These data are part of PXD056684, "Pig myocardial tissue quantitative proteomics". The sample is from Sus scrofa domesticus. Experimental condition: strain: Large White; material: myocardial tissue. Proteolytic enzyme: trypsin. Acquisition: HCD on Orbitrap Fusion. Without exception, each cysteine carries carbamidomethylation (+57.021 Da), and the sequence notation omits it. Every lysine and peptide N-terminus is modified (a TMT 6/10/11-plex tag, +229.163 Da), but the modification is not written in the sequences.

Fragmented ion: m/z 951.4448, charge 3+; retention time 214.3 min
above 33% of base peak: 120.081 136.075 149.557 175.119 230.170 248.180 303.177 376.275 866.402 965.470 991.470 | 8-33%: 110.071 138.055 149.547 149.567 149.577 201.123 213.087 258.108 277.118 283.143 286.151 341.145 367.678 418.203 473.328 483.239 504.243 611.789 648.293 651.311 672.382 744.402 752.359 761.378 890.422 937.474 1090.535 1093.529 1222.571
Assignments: 120.081 is imm. F; 136.075 is imm. Y; 175.119 is y1; 201.123 is internal-VT; 230.170 is cleaved tag; 258.108 is internal-QE; 277.118 is internal-FE; 286.151 is y2-NH3; 303.177 is y2; 418.203 is y3; 504.243 is b2; 648.293 is y5; 651.311 is b3; 752.359 is b4; 761.378 is y6; 866.402 is b5; 890.422 is y7; 937.474 is a6; 965.470 is b6; 991.470 is y8; 1090.535 is y9; 1093.529 is b7; 1222.571 is b8
Peptide: CNFTNVQETYFEVTELTEDQR (99%)
Calculated mass: 2851.3173 Da | Precursor error: -1.7 ppm | Matched intensity: 67% | Bond coverage: 15 of 20 | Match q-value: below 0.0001 | Neutral mass: 2851.313 Da | Order taken from the database: C1-N2, T9-E12, T17-E18